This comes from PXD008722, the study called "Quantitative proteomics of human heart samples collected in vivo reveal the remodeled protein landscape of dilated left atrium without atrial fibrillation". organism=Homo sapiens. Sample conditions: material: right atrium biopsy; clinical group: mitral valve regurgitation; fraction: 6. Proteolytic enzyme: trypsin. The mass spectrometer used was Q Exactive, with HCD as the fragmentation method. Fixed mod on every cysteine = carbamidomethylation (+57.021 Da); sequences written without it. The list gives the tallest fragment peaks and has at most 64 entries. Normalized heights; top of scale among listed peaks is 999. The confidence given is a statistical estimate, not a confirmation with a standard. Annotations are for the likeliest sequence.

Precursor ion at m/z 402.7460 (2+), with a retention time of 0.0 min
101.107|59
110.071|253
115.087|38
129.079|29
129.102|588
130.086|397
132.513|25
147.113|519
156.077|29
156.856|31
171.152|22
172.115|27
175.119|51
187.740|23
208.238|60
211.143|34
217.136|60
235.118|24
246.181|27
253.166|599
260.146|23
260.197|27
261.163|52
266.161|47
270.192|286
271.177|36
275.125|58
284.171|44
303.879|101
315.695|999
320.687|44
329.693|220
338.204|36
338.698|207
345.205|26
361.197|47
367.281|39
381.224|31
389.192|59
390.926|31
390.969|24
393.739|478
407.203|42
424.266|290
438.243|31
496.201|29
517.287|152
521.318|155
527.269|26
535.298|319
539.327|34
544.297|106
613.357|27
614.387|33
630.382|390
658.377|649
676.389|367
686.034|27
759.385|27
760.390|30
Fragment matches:
147.113: y1
284.171: y2
381.224: y3
438.243: y4
535.298: y5
270.192: b2
424.266: b4
521.318: b5
261.163: b5^2+
658.377: b6
329.693: b6^2+
129.102: y1-18
130.086: y1-17
266.161: y2-18
253.166: b2-17
320.687: b6-18^2+
630.382: a6
393.739: p-18^2+
235.118: internal-PH
389.192: internal-PGPH
101.107: immonium K
110.071: immonium H
Potential peptides:
1. LRPGPHK (0.99)
Modifications: none | Molecular formula: C36H61N13O8 | Calculated monoisotopic mass: 803.4766 Da | Explained intensity: 65% | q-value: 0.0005 | Protein: EMILIN-3 (EMILIN3, Q9NT22)